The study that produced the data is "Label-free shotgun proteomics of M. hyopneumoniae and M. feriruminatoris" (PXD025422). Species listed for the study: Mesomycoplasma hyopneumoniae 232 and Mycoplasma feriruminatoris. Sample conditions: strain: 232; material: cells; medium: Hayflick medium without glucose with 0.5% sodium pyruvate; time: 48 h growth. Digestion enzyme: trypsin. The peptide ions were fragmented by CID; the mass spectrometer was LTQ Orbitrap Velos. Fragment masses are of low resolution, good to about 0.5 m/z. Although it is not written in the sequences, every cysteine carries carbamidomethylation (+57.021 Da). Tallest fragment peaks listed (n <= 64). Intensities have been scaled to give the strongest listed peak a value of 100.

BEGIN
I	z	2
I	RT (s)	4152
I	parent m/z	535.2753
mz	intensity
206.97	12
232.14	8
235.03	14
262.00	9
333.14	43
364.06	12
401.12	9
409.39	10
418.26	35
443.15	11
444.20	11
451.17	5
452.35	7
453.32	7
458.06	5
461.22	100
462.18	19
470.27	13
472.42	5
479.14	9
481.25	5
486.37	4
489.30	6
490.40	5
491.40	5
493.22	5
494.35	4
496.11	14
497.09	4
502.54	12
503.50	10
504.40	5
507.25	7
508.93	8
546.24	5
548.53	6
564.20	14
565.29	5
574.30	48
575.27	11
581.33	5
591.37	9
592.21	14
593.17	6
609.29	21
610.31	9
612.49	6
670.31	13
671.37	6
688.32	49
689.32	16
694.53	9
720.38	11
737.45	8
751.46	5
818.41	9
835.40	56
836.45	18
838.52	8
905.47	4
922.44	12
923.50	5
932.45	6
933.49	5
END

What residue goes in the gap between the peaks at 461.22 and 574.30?
Taking the difference yields 113.08, in agreement with leucine or isoleucine (L/I), residue mass 113.08.

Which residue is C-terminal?
Residue: arginine (R).

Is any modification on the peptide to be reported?
None to report.

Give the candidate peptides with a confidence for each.
FSFNLQTGR
Reliability: 99%

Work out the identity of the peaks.
232.14  y(2)+
235.03  b(2)+
333.14  y(3)+
364.06  b(3)-H2O+
418.26  y(7)++
443.15  y(4)-H2O+
444.20  y(4)-NH3+
461.22  y(4)+
462.18  y(4)+ iso1
479.14  b(4)-NH3+
496.11  b(4)+
497.09  b(4)+ iso1
574.30  y(5)+
575.27  y(5)+ iso1
581.33  a(5)+
592.21  b(5)-NH3+
593.17  b(5)-NH3+ iso1
609.29  b(5)+
610.31  b(5)+ iso1
670.31  y(6)-H2O+
688.32  y(6)+
689.32  y(6)+ iso1
720.38  b(6)-NH3+
737.45  b(6)+
818.41  y(7)-NH3+
835.40  y(7)+
836.45  y(7)+ iso1
905.47  y(8)-NH3+
922.44  y(8)+
923.50  y(8)+ iso1

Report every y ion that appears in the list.
y2, y3, y4, y5, y6, y7 and y8.